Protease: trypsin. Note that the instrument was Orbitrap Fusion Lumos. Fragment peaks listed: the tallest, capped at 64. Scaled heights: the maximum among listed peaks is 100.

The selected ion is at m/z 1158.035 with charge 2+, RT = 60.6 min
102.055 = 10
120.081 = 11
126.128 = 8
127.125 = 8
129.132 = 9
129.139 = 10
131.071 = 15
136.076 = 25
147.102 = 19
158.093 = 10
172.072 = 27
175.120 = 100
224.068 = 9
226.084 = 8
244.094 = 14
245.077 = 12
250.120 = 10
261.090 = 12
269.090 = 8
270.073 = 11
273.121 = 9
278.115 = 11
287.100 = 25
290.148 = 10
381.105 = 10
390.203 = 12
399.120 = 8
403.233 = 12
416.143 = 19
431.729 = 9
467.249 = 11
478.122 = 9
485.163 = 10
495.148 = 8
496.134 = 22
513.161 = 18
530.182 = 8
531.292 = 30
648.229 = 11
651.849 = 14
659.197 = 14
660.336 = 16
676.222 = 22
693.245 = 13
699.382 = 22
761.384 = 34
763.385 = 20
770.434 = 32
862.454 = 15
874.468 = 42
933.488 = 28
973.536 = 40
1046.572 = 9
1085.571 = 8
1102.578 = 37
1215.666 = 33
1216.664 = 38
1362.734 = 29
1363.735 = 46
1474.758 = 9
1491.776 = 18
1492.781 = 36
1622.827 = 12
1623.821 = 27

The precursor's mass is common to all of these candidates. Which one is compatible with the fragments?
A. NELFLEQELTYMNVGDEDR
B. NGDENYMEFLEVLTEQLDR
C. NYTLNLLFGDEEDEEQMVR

Choice B (NGDENYMEFLEVLTEQLDR). Matching b and y ions: 3 for A, 18 for B and 2 for C.

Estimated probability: 0.99
Marked peaks:
175.120 → y1
290.148 → y2
403.233 → y3
531.292 → y4
660.336 → y5
761.384 → y6
874.468 → y7
973.536 → y8
1102.578 → y9
1215.666 → y10
1362.734 → y11
1491.776 → y12
1622.827 → y13
172.072 → b2
287.100 → b3
416.143 → b4
530.182 → b5
693.245 → b6
158.093 → y1-NH3
273.121 → y2-NH3
1474.758 → y12-NH3
269.090 → b3-H2O
270.073 → b3-NH3
399.120 → b4-NH3
513.161 → b5-NH3
676.222 → b6-NH3
226.084 → int(EN-H2O)
244.094 → int(EN)
245.077 → int(DE)
250.120 → int(NY-CO)
261.090 → int(ME)
278.115 → int(NY)
390.203 → int(EFL)
102.055 → imm E
120.081 → imm F
136.076 → imm Y
1216.664 → y10 isotope
1363.735 → y11 isotope